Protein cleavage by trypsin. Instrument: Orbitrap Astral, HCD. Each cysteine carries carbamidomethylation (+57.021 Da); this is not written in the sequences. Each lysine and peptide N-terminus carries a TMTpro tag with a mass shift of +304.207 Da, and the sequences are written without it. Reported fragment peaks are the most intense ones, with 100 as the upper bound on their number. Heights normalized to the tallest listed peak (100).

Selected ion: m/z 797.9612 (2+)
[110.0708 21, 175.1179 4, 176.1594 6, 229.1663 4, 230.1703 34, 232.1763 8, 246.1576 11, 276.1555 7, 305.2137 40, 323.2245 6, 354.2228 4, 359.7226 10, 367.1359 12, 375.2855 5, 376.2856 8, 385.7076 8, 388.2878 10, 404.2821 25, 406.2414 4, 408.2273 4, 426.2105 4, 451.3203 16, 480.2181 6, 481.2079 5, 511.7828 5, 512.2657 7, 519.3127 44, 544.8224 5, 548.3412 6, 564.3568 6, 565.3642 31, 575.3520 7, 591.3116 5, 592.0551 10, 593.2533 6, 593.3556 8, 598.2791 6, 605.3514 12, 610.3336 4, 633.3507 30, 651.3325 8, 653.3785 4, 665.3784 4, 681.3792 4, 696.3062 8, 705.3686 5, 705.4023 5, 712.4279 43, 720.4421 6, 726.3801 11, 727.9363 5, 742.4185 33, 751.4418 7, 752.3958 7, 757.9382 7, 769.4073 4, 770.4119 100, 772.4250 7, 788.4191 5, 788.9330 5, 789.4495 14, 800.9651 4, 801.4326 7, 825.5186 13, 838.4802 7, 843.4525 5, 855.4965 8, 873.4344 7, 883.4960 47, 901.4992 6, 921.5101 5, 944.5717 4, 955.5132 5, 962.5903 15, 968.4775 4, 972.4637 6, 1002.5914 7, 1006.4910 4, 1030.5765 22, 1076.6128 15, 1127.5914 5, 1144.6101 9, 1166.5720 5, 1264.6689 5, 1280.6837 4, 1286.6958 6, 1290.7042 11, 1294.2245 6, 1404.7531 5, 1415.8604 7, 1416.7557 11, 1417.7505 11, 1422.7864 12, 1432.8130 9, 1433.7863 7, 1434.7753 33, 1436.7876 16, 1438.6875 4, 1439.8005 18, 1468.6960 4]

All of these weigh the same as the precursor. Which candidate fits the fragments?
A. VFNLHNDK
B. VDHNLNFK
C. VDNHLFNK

C = VDNHLFNK. b and y ion matches: 3 for A, 10 for B and 14 for C.

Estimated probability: 0.99
Fragment ions:
- 770.4119: b4
- 883.4960: b5
- 519.3127: b2
- 712.4279: y3
- 305.2137: cleaved tag
- 742.4185: a4
- 565.3642: y2
- 633.3507: b3
- 404.2821: b1
- 1030.5765: b6
- 110.0708: H immonium
- 451.3203: y1
- 962.5903: y5
- 1076.6128: y6
- 789.4495: precursor-NH3^2
- 825.5186: y4
- 367.1359: DNH internal
- 605.3514: a3
- 1144.6101: b7
- 376.2856: a1
- 855.4965: a5
- 385.7076: b4^2
- 512.2657: NHLF internal
- 752.3958: b4-H2O
- 480.2181: DNHL internal
- 548.3412: y2-NH3
- 1127.5914: b7-NH3